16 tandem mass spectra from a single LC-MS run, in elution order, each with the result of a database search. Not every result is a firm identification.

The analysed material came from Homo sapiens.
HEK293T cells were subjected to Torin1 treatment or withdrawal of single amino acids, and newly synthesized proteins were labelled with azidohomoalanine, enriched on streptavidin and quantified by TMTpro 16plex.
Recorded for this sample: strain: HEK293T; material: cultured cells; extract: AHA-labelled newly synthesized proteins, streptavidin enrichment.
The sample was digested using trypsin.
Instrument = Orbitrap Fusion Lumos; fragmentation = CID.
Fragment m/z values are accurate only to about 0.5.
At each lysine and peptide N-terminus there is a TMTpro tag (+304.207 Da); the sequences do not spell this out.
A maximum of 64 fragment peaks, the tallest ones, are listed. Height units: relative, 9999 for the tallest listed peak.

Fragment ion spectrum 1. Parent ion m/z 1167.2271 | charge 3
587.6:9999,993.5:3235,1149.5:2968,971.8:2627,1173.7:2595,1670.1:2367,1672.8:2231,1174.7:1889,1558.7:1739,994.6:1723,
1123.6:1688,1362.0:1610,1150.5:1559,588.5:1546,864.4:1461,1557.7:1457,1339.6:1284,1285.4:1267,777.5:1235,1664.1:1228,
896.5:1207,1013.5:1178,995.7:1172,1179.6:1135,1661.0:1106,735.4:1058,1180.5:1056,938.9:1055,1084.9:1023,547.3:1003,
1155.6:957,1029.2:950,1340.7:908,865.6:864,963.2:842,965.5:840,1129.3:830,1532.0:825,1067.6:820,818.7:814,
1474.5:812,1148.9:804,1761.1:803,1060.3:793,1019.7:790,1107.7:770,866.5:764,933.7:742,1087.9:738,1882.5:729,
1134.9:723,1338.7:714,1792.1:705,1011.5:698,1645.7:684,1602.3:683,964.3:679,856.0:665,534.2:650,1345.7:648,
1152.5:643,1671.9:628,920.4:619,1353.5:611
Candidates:
- NDQDTWDYTNPNLSGQ[Deamidated]GDPGSNPNKR | 65%
- NDQDTWDYTNPNLSGQGDPGSN[Deamidated]PNKR | 5%
The site of the modification is ambiguous.
Neutral mass: 3498.659 Da
Explained peaks, taking the likeliest candidate:
  818.7 y4
  1019.7 y6
  1173.7 y8
  587.6 y8++
  1345.7 y10
  1532.0 y12
  1029.2 y17++
  534.2 b2
  777.5 b4
  1179.6 b7
  1557.7 b10
  1013.5 b15++
  963.2 y16-H2O++
  1174.7 y8 M+1
  1180.5 b7 M+1
  1558.7 b10 M+1

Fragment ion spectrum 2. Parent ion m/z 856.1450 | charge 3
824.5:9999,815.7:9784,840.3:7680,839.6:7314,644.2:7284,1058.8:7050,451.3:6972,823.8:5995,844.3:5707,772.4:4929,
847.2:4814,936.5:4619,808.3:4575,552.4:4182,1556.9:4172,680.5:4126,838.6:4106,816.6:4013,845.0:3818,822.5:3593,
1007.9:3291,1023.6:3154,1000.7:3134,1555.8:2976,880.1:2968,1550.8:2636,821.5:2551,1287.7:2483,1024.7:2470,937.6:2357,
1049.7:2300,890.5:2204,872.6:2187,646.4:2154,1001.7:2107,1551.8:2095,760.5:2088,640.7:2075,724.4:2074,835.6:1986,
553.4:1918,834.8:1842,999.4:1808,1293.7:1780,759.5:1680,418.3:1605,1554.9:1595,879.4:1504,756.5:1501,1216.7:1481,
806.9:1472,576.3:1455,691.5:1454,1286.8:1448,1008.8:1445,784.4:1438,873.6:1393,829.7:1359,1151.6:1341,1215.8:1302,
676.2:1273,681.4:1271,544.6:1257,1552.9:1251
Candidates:
- AAAQLLQSQ[Deamidated]AQQSGAQQTK | 35%
- AAAQLLQSQAQ[Deamidated]QSGAQQTK | 25%
- AAAQLLQ[Deamidated]SQAQQSGAQQTK | 20%
- AAAQLLQSQAQQSGAQQTK as its M+1 isotope | 10%
Neutral mass: 2565.413 Da
Explained peaks, taking the likeliest candidate:
  451.3 y1
  552.4 y2
  680.5 y3
  808.3 y4
  879.4 y5
  936.5 y6
  1023.6 y7
  1151.6 y8
  576.3 y8++
  640.7 y9++
  676.2 y10++
  784.4 y12++
  646.4 b4
  759.5 b5
  872.6 b6
  1000.7 b7
  1216.7 b9
  1287.7 b10
  644.2 b10++
  772.4 b12++
  844.3 b14++
  880.1 b15++
  1007.9 b17++
  1058.8 b18++
  806.9 b13-H2O++
  835.6 b14-H2O++
  1049.7 b18-H2O++
  553.4 y2 M+1
  681.4 y3 M+1
  873.6 b6 M+1
  937.6 y6 M+1
  1001.7 b7 M+1
  1024.7 y7 M+1

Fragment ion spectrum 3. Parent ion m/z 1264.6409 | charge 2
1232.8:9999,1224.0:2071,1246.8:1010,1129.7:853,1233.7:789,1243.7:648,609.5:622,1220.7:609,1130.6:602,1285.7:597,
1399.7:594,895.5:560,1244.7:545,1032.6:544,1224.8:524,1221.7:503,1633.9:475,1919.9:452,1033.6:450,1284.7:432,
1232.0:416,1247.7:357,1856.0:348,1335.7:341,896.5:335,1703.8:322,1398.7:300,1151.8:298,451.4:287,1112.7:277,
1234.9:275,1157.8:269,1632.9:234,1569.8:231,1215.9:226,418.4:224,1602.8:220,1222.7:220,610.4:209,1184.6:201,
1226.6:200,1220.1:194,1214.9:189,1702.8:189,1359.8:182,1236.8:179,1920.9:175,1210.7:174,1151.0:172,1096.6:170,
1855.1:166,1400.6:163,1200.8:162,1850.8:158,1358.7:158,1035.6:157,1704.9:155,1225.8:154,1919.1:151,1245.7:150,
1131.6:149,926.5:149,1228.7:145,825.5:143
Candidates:
- IM[Oxidation]LFTNEDNPHGNDSAK as its M+1 isotope | 40%
- IM[Oxidation]LFTN[Deamidated]EDNPHGNDSAK | 25%
- IM[Oxidation]LFTNEDN[Deamidated]PHGNDSAK | 15%
- IM[Oxidation]LFTNEDNPHGN[Deamidated]DSAK | 5%
Neutral mass: 2527.267 Da (M+1 peak)
Explained peaks, taking the likeliest candidate:
  451.4 y1
  609.5 y3
  895.5 y6
  1032.6 y7
  1129.7 y8
  1243.7 y9
  418.4 b1
  825.5 b4
  1284.7 b8
  1398.7 b9
  1632.9 b11
  1112.7 y8-NH3
  1226.6 y9-NH3
  610.4 y3 M+1
  896.5 y6 M+1
  1033.6 y7 M+1
  1130.6 y8 M+1
  1244.7 y9 M+1

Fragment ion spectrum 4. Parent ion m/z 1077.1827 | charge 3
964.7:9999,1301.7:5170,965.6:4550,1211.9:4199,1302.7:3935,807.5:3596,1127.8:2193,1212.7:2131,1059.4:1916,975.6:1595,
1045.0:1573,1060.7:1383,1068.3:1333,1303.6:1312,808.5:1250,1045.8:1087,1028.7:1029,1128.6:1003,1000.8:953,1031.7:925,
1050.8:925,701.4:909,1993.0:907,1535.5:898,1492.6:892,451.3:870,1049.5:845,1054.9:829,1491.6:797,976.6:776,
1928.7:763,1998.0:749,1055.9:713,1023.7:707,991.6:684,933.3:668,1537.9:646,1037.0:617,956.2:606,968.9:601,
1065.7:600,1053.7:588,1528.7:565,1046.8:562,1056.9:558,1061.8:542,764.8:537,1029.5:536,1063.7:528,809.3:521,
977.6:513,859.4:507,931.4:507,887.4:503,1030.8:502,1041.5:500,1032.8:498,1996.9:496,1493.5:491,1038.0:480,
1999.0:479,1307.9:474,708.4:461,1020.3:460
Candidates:
- M[Oxidation]GQAVPAPTGAPPGGQPDYSAAWAEYYR as its M+1 isotope | 85%
Elemental formula: C139[13C]7H211N35[15N]2O44S | Calculated monoisotopic mass: 3227.5307 Da | Neutral mass: 3228.526 Da (M+1 peak)
Explained peaks:
  701.4 y5
  887.4 y6
  1491.6 y12
  964.7 y17++
  1028.7 y19++
  1127.8 y21++
  1211.9 y23++
  708.4 b4
  807.5 b5
  1301.7 b11
  1212.7 b10-H2O
  975.6 b7 or b18++
  808.5 b5 M+1
  1302.7 b11 M+1
  1492.6 y12 M+1

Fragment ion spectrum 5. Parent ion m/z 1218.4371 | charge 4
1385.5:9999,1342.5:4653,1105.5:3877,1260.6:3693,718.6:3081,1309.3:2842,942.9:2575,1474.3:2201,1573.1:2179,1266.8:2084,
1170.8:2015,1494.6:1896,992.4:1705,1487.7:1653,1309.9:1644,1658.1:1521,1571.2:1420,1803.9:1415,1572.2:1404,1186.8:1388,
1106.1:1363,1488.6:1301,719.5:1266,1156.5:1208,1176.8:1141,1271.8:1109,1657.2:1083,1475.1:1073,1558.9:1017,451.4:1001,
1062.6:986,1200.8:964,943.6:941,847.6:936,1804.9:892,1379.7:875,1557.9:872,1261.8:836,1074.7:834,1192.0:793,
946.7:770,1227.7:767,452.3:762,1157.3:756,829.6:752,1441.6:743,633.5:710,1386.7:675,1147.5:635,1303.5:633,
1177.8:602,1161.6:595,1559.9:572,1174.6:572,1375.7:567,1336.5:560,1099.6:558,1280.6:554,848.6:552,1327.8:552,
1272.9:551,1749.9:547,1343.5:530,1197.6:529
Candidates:
- FPSTETATLAQKPSQDTEKPLEPVSTVQVEPAVK as its M+1 isotope | 45%
- FPSTETATLAQKPSQ[Deamidated]DTEKPLEPVSTVQVEPAVK | 25%
- FPSTETATLAQ[Deamidated]KPSQDTEKPLEPVSTVQVEPAVK | 15%
Neutral mass: 4869.719 Da (M+1 peak)
Explained peaks, taking the likeliest candidate:
  451.4 y1
  718.6 y4
  847.6 y5
  946.7 y6
  1074.7 y7
  1557.9 y12
  1280.6 y18++
  942.9 b12++
  1487.7 b19++
  1657.2 b22++
  829.6 y5-H2O
  1197.6 b17-H2O++
  719.5 y4 M+1
  848.6 y5 M+1
  1558.9 y12 M+1

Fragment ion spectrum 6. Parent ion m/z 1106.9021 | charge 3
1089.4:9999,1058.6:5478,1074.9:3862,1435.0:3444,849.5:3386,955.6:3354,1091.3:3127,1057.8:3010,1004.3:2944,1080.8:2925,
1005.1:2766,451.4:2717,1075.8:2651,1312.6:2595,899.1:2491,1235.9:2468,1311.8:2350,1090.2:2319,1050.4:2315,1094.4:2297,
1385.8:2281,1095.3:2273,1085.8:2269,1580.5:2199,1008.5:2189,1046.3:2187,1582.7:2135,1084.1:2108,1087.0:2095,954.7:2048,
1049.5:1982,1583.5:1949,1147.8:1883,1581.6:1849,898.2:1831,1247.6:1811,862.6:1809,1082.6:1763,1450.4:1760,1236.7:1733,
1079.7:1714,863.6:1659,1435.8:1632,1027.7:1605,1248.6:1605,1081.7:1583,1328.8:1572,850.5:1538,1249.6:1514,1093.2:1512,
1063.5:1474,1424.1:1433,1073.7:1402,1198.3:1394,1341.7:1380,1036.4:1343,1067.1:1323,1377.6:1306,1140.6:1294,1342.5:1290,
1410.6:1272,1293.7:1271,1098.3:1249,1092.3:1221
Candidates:
- DGQMLPGEDEPLHALVTAN[Deamidated]TMENVK | 45%
- DGQMLPGEDEPLHALVTANTMEN[Deamidated]VK | 15%
- DGQ[Deamidated]MLPGEDEPLHALVTANTMENVK | 10%
- DGQMLPGEDEPLHALVTANTMENVK as its M+1 isotope | 5%
Neutral mass: 3317.684 Da
Explained peaks, taking the likeliest candidate:
  451.4 y1
  1140.6 y7
  1312.6 y9
  1094.4 y17++
  1235.9 y20++
  1450.4 y24++
  849.5 b5
  1247.6 b9
  862.6 b13++
  898.2 b14++
  954.7 b15++
  1004.3 b16++
  1147.8 b19++
  1198.3 b20++
  1435.0 b24++
  1008.5 y6-NH3
  850.5 b5 M+1
  1248.6 b9 M+1

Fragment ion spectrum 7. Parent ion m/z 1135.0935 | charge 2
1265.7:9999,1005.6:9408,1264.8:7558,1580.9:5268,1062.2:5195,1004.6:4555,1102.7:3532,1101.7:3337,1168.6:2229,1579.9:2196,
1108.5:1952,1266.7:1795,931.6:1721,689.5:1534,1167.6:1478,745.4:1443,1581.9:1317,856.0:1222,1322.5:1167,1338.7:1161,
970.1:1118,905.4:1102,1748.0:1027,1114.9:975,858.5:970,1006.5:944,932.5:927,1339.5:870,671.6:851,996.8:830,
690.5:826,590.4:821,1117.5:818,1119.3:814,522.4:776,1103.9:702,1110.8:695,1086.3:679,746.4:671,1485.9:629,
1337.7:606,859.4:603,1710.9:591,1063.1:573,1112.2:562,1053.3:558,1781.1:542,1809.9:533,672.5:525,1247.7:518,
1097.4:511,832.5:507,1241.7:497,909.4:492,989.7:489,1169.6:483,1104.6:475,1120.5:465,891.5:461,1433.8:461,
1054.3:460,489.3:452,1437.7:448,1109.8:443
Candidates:
- LDN[Deamidated]GQVGLYPANYVEAIQ | 45%
- LDNGQ[Deamidated]VGLYPANYVEAIQ | 5%
The site of the modification is ambiguous.
Neutral mass: 2268.172 Da
Explained peaks, taking the likeliest candidate:
  1004.6 y9
  1167.6 y10
  1337.7 y12
  989.7 b7
  1102.7 b8
  1265.7 b9
  1433.8 b11
  1710.9 b13
  1809.9 b14
  1247.7 b9-H2O
  1103.9 b8 M+1
  1266.7 b9 M+1

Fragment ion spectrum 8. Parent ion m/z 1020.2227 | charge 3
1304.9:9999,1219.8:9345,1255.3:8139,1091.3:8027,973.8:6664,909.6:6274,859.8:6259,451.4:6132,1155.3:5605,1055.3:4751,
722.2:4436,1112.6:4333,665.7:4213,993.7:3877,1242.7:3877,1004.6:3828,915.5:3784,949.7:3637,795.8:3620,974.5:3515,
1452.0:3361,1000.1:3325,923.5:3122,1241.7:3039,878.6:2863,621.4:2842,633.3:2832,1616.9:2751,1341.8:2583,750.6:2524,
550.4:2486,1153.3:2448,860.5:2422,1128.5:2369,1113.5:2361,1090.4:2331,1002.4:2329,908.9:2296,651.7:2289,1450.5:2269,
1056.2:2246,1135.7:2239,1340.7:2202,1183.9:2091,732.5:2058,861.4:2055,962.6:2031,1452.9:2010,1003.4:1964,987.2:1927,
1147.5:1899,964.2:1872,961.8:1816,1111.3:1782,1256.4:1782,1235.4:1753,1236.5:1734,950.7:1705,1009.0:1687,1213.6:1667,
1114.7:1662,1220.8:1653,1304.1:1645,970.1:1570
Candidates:
- AITVFSPDGHLFQ[Deamidated]VEYAQEAVK | 80%
- AITVFSPDGHLFQVEYAQEAVK as its M+1 isotope | 5%
The 1 Da shift has two readings: isotope or deamidation.
Neutral mass: 3057.646 Da
Explained peaks, taking the likeliest candidate:
  451.4 y1
  550.4 y2
  621.4 y3
  750.6 y4
  878.6 y5
  949.7 y6
  1112.6 y7
  1241.7 y8
  1340.7 y9
  1616.9 y11
  962.6 y14++
  1235.4 y19++
  923.5 b6
  1135.7 b8
  665.7 b10++
  722.2 b11++
  795.8 b12++
  859.8 b13++
  909.6 b14++
  973.8 b15++
  1091.3 b17++
  1155.3 b18++
  1219.8 b19++
  1255.3 b20++
  1304.9 b21++
  732.5 y4-H2O
  950.7 y6 M+1
  1113.5 y7 M+1

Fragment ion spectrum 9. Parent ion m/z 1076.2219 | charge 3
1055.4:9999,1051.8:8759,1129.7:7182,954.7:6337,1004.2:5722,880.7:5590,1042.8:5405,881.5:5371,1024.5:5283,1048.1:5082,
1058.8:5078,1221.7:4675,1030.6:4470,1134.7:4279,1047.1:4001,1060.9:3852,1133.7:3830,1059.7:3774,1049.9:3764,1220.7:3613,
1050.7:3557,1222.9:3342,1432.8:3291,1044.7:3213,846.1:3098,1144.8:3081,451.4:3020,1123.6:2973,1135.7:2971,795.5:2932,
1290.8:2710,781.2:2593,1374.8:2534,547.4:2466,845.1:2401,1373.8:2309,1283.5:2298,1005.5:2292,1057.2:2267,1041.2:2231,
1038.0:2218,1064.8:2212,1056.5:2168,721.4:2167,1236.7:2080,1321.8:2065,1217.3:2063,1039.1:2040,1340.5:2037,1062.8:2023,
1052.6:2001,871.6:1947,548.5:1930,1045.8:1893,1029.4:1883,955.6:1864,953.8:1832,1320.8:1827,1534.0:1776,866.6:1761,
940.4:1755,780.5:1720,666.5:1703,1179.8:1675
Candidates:
- ELPSEQQEQWEAFVSGPLAETNK as its M+1 isotope | 85%
Elemental formula: C131[13C]14H223N31[15N]4O47 | Calculated monoisotopic mass: 3224.6487 Da | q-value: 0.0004 | Neutral mass: 3225.644 Da (M+1 peak)
Explained peaks:
  451.4 y1
  666.5 y3
  795.5 y4
  866.6 y5
  1133.7 y8
  1220.7 y9
  1055.4 y16++
  1340.5 y21++
  547.4 b2
  1373.8 b9
  845.1 b11++
  880.7 b12++
  1047.1 b15++
  871.6 b12-H2O++
  1038.0 b15-H2O++

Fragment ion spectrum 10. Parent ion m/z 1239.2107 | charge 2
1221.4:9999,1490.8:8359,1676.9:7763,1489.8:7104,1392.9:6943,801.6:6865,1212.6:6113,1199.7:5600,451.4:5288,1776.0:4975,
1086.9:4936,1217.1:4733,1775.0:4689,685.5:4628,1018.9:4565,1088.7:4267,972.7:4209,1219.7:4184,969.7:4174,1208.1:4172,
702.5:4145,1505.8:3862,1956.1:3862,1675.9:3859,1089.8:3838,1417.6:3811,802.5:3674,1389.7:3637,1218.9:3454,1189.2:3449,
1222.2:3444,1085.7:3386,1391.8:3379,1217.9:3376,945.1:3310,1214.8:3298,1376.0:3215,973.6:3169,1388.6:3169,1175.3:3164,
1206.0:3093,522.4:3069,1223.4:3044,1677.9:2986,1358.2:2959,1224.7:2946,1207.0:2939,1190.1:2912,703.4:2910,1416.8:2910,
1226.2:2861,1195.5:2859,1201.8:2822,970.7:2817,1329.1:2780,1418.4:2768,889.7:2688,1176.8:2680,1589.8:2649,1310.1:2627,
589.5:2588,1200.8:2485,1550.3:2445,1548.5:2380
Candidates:
- NLGIVSVTSTDISSLYAK as its M+1 isotope | 65%
- N[Deamidated]LGIVSVTSTDISSLYAK | 35%
The 1 Da shift has two readings: isotope or deamidation.
Neutral mass: 2476.407 Da (M+1 peak)
Explained peaks, taking the likeliest candidate:
  451.4 y1
  522.4 y2
  685.5 y3
  972.7 y6
  1085.7 y7
  1200.8 y8
  1489.8 y11
  1675.9 y13
  1775.0 y14
  589.5 b3
  702.5 b4
  801.6 b5
  1088.7 b8
  1391.8 b11
  969.7 b7-H2O
  802.5 b5 M+1
  973.6 y6 M+1
  1776.0 y14 M+1

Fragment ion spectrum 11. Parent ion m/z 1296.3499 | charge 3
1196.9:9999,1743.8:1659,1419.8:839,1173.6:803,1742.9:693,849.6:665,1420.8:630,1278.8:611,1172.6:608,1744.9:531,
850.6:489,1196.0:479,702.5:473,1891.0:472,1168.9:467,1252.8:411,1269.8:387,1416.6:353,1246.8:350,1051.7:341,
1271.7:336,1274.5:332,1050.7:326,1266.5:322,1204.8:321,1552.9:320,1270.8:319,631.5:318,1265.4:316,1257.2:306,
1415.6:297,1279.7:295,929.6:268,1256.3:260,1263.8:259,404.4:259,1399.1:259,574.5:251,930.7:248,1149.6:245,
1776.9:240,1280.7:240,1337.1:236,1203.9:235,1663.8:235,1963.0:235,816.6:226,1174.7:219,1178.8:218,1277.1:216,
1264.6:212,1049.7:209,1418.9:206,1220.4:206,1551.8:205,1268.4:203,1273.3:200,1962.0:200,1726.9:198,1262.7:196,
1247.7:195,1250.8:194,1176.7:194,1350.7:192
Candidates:
- GAFVGATAAPGYIAPGYGTPYGYSTAAPAYGLPK as its M+1 isotope | 60%
- VLQGDLVMNVYRDGAWGAFRHFLLEEDK | 5%
The evidence is split between these peptides.
Neutral mass: 3886.028 Da (M+1 peak)
Explained peaks, taking the likeliest candidate:
  1049.7 y7
  1203.9 y21++
  1418.9 y25++
  1050.7 b9
  1204.8 b11
  1551.8 b14
  1172.6 b22++
  1173.6 y9-H2O

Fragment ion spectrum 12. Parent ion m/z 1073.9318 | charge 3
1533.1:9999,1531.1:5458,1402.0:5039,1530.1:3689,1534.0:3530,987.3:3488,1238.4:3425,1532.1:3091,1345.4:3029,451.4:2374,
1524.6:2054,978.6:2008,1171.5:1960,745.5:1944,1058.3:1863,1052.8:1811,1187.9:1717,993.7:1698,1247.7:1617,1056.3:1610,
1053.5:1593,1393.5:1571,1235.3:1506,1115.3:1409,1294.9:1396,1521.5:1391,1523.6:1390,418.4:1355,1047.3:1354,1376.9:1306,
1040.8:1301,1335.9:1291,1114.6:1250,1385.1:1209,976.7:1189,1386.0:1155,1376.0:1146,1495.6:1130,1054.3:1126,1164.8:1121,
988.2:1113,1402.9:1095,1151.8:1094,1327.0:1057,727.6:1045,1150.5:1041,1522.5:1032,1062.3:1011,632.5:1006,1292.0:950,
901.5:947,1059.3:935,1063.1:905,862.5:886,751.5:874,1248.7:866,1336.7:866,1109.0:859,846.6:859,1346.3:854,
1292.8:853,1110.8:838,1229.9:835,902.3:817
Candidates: unknown
Neutral mass: 3218.774 Da

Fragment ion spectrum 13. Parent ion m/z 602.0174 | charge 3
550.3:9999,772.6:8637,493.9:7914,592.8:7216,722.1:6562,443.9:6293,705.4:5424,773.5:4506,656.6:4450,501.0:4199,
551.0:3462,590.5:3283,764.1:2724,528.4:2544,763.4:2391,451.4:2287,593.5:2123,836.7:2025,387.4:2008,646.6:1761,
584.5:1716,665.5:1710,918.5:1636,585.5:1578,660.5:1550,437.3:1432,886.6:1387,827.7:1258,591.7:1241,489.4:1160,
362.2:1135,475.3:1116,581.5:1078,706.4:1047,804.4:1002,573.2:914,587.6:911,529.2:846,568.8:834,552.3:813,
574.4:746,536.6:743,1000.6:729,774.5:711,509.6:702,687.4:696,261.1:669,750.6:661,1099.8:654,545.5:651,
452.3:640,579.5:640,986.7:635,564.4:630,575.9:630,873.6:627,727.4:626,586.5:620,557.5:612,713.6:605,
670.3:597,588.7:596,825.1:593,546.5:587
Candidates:
- IIELLNVTELTQN | 90%
Elemental formula: C74[13C]7H139N17[15N]2O26 | Calculated monoisotopic mass: 1803.0314 Da | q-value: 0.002 | Neutral mass: 1803.030 Da
Explained peaks:
  261.1 y2
  362.2 y3
  475.3 y4
  705.4 y6
  804.4 y7
  918.5 y8
  660.5 b3
  886.6 b5
  1000.6 b6
  501.0 b6++
  1099.8 b7
  550.3 b7++
  665.5 b9++
  722.1 b10++
  772.6 b11++
  836.7 b12++
  687.4 y6-H2O
  656.6 b9-H2O++
  763.4 b11-H2O++
  827.7 b12-H2O++
  706.4 y6 M+1

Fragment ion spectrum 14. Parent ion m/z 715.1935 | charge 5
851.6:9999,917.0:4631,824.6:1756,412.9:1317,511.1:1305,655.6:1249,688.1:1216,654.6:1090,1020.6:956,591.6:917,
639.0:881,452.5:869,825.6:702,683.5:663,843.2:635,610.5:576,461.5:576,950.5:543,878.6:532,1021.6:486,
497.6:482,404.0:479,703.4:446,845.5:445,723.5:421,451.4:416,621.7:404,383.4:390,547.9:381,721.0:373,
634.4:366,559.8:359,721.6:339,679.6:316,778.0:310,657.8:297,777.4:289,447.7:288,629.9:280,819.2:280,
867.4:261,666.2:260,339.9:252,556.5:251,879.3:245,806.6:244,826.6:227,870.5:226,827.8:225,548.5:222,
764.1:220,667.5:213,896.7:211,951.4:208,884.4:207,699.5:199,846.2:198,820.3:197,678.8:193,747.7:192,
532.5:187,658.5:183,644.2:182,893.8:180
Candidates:
- ASFITPVPGGVGPMTVAMLMQSTVESAKR as its M+1 isotope | 99%
Elemental formula: C145[13C]14H266N36[15N]4O45S3 | Calculated monoisotopic mass: 3569.9269 Da | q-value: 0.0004 | Neutral mass: 3570.931 Da (M+1 peak)
Explained peaks:
  591.6 y8++
  655.6 y9++
  851.6 y22+++
  610.5 b3
  723.5 b4
  824.6 b5
  412.9 b5++
  1020.6 b7
  511.1 b7++
  806.6 b5-H2O
  825.6 b5 M+1
  1021.6 b7 M+1

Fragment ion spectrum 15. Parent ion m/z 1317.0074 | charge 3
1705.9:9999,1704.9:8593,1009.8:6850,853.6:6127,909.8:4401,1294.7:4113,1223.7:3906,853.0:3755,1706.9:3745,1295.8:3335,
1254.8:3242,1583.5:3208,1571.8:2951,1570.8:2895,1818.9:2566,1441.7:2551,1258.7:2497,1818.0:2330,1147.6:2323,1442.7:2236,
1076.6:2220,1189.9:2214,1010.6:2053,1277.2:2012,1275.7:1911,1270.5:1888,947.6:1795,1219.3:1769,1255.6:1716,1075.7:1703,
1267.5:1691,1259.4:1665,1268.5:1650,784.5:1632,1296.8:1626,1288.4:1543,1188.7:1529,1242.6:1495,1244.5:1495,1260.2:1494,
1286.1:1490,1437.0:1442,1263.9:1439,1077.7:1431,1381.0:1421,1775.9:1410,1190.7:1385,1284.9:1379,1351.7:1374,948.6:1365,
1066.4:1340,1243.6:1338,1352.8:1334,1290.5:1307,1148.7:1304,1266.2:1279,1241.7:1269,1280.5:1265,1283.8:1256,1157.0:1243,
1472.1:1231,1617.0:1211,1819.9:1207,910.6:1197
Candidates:
- GVEEQTQAFFEGFNEILPQQYLQYFDAK as its M+1 isotope | 65%
- GVEEQTQAFFEGFN[Deamidated]EILPQQYLQYFDAK | 10%
Neutral mass: 3948.000 Da (M+1 peak)
Explained peaks, taking the likeliest candidate:
  784.5 y4
  947.6 y5
  1075.7 y6
  1188.7 y7
  1351.7 y8
  1704.9 y11
  853.0 y11++
  1818.0 y12
  909.8 y12++
  1189.9 y17++
  1076.6 b7
  1147.6 b8
  1294.7 b9
  1441.7 b10
  1570.8 b11
  1009.8 b15++
  1066.4 b16++
  1381.0 b21++
  1077.7 b7 M+1
  1148.7 b8 M+1
  1295.8 b9 M+1
  1352.8 y8 M+1
  1442.7 b10 M+1
  1571.8 b11 M+1
  1705.9 y11 M+1
  1818.9 y12 M+1

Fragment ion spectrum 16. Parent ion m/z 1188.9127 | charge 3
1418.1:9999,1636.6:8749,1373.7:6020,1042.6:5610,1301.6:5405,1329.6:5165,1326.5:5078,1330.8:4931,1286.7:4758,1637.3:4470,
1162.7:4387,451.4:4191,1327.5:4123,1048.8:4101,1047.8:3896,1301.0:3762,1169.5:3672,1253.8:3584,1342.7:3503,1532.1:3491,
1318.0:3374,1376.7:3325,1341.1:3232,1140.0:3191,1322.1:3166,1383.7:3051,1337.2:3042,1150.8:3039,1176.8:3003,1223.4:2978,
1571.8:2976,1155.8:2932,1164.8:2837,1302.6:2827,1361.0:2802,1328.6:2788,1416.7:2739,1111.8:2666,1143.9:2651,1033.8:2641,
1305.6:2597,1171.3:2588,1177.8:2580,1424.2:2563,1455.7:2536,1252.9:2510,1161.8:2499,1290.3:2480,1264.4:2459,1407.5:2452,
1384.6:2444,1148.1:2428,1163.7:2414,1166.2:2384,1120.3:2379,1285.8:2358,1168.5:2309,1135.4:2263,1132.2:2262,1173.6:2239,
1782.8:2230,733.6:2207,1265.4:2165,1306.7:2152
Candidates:
- SLIDMYSEVLDVLSDYDASYNTQDHLPR as its M+1 isotope | 30%
- SLIDMYSEVLDVLSDYDASYNTQ[Deamidated]DHLPR | 5%
Neutral mass: 3563.716 Da (M+1 peak)
Explained peaks, taking the likeliest candidate:
  1301.6 y11
  1416.7 y12
  1111.8 y19++
  733.6 b4
  1342.7 b9
  1455.7 b10
  1782.8 b13
  1132.2 b17++
  1302.6 y11 M+1